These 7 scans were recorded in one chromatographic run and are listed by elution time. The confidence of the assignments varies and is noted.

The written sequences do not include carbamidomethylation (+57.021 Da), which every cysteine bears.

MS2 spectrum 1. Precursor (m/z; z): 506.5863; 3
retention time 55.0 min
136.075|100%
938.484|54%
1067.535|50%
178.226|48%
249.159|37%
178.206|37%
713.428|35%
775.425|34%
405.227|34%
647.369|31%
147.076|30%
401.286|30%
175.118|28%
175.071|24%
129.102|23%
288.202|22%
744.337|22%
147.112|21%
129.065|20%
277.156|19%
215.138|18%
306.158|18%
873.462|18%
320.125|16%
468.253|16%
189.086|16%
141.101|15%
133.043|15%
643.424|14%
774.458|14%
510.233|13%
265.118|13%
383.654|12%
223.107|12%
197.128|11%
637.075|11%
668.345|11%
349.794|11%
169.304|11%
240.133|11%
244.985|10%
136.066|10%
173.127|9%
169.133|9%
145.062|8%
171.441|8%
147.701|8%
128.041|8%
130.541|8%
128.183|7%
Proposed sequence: SSYLEYQK[GG]VMR
Estimated confidence: 99%
Cleavages seen: 8 of 10
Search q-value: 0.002
Species: Homo sapiens
Identified fragments:
mz,ion
175.118,y1
306.158,y2
405.227,y3
647.369,y4
775.425,y5
938.484,y6
1067.535,y7
175.071,b2
320.125,b3-H2O
147.076,a2
136.075,Y immonium

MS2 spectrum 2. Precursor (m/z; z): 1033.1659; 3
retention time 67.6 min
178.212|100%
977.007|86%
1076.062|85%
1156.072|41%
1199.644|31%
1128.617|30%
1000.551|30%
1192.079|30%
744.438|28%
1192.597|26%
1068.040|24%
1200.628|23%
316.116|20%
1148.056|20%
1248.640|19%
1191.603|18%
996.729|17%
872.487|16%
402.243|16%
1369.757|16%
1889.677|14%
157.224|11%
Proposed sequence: ADEASELACPTPK[GG]EDGLAQQQTQLNLR
Estimated confidence: 90%
Cleavages seen: 12 of 26
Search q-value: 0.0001
Species: Homo sapiens
Identified fragments:
mz,ion
402.243,y3
744.438,y6
872.487,y7
1000.551,y8
1128.617,y9
1199.644,y10
1369.757,y12
977.007,y16++
1076.062,y18++
1156.072,y19++
1191.603,y20++
316.116,b3

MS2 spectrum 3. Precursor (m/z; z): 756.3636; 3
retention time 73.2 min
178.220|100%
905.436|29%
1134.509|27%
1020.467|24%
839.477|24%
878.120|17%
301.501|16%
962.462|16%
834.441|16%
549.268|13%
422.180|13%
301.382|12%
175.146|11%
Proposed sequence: GNQK[GG]LIAMYNDGAEVWDTK
Estimated confidence: 90%
Cleavages seen: 5 of 18
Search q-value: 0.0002
Species: Homo sapiens
Identified fragments:
mz,ion
549.268,y4
905.436,y8
1020.467,y9
1134.509,y10
839.477,b7

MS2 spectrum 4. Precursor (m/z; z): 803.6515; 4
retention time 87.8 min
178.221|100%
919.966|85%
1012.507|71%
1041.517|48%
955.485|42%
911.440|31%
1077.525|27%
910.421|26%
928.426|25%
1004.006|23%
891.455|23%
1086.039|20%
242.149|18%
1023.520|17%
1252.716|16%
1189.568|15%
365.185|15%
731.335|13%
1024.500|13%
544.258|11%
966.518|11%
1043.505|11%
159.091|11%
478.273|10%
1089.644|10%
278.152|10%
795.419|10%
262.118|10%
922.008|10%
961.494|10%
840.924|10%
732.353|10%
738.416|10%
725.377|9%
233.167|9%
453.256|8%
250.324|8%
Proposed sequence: WFTHASPTLFNAGTNRPQLSSCFLLSMK
Estimated confidence: 90%
Cleavages seen: 11 of 27
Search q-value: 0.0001
Species: Homo sapiens
Identified fragments:
mz,ion
278.152,y2
365.185,y3
478.273,y4
738.416,y6
840.924,y14++
891.455,y15++
919.966,y16++
955.485,y17++
1012.507,y18++
1086.039,y19++
928.426,b8
1041.517,b9
911.440,y16-NH3++
1077.525,y19-NH3++
910.421,b8-H2O
242.149,internal QL
262.118,internal FN
159.091,W immonium

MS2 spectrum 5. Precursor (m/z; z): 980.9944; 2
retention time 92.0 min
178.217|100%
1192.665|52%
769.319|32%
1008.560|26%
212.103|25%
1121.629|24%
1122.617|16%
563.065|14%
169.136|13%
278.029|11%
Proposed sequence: [Gln->pyro-Glu]-QMTDPNVALTFLEK[GG]TR
Estimated confidence: 60%
Competing matches: something unlisted (confidence 40%)
Identified fragments:
mz,ion
1008.560,y7
1121.629,y8
1192.665,y9
769.319,b7
212.103,internal PN

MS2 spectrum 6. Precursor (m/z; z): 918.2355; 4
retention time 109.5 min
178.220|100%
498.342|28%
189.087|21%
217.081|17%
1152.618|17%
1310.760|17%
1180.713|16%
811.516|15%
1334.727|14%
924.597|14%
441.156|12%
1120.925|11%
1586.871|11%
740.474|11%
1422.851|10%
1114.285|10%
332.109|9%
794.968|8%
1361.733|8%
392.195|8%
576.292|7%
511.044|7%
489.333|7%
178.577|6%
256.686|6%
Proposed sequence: SEDPLFVLEHSLPIDTQYYLEQQLAK[GG]PLLR
Estimated confidence: 90%
Cleavages seen: 8 of 29
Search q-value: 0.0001
Species: Homo sapiens
Identified fragments:
mz,ion
498.342,y4
740.474,y5
811.516,y6
924.597,y7
1180.713,y9
1422.851,y11
217.081,b2
332.109,b3
189.087,a2

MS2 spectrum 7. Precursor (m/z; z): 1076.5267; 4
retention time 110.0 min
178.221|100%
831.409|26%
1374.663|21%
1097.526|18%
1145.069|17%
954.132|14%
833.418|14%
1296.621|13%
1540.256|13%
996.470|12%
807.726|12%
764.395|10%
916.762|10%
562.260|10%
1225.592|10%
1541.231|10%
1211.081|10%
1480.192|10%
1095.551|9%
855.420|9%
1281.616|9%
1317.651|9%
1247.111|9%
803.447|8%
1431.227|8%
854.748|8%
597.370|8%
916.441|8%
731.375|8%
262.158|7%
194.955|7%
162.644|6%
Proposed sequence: RCPHPLTFDVNNPLHLDYVMAAANLFAQTYGLTGSQDR
Estimated confidence: 90%
Cleavages seen: 12 of 37
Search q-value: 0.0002
Species: Homo sapiens
Identified fragments:
mz,ion
562.260,y5
833.418,y8
996.470,y9
1097.526,y10
1225.592,y11
1296.621,y12
831.409,b14++
1095.551,b18++
1145.069,b19++
1281.616,b22++
854.748,b22+++
916.441,b24+++
954.132,b25+++

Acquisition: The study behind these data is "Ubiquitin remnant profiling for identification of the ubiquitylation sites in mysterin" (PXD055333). The material is from Homo sapiens. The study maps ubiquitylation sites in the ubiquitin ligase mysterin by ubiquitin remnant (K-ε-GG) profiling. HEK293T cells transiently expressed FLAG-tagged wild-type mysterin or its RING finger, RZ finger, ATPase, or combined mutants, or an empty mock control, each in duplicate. For digestion, trypsin was used. Acquired on Orbitrap Fusion Lumos with HCD.